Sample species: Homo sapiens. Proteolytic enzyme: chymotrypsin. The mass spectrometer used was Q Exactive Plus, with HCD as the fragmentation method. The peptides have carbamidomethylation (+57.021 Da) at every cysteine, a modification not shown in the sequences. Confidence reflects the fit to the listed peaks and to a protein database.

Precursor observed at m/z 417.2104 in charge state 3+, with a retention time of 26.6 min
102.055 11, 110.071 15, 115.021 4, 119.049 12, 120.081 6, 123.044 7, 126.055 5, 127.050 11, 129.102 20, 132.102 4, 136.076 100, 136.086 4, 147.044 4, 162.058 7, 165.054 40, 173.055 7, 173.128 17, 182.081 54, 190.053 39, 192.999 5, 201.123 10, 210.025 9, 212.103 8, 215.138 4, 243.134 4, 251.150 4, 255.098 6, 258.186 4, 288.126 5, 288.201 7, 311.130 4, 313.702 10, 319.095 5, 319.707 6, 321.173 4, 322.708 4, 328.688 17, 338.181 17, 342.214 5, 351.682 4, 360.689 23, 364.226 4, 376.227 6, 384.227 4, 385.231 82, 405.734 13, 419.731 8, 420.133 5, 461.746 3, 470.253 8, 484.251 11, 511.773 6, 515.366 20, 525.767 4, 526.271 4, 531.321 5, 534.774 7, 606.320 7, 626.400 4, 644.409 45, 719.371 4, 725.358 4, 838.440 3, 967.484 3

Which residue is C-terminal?
Tyrosine, i.e. Y.

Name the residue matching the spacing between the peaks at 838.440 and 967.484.
A gap of 129.044 fits glutamate (E), residue mass 129.043.

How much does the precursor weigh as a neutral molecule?
Take the m/z, subtract 1.00728, multiply what remains by 3, and you get 1248.609 Da.

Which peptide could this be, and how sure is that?
GN[+0.9840]GKRPNLETY, probability 95%

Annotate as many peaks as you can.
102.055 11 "immonium E", 110.071 15 "n/a", 115.021 4 "n/a", 119.049 12 "n/a", 120.081 6 "n/a", 123.044 7 "n/a", 126.055 5 "n/a", 127.050 11 "n/a", 129.102 20 "n/a", 132.102 4 "n/a", 136.076 100 "immonium Y", 136.086 4 "n/a", 147.044 4 "n/a", 162.058 7 "n/a", 165.054 40 "n/a", 173.055 7 "b2", 173.128 17 "n/a", 182.081 54 "y1", 190.053 39 "n/a", 192.999 5 "n/a", 201.123 10 "n/a", 210.025 9 "n/a", 212.103 8 "n/a", 215.138 4 "n/a", 243.134 4 "n/a", 251.150 4 "n/a", 255.098 6 "n/a", 258.186 4 "n/a", 288.126 5 "n/a", 288.201 7 "n/a", 311.130 4 "n/a", 313.702 10 "n/a", 319.095 5 "n/a", 319.707 6 "n/a", 321.173 4 "n/a", 322.708 4 "n/a", 328.688 17 "n/a", 338.181 17 "n/a", 342.214 5 "n/a", 351.682 4 "n/a", 360.689 23 "n/a", 364.226 4 "n/a", 376.227 6 "n/a", 384.227 4 "n/a", 385.231 82 "n/a", 405.734 13 "n/a", 419.731 8 "b8^2+", 420.133 5 "n/a", 461.746 3 "n/a", 470.253 8 "n/a", 484.251 11 "b9^2+", 511.773 6 "n/a", 515.366 20 "n/a", 525.767 4 "b10-H2O^2+", 526.271 4 "b10-H2O^2+ isotope", 531.321 5 "n/a", 534.774 7 "b10^2+", 606.320 7 "n/a", 626.400 4 "n/a", 644.409 45 "n/a", 719.371 4 "n/a", 725.358 4 "b7", 838.440 3 "b8", 967.484 3 "b9"

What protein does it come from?
Ganglioside-induced differentiation-associated protein 1 (GDAP1, Q8TB36), residues 269 to 279.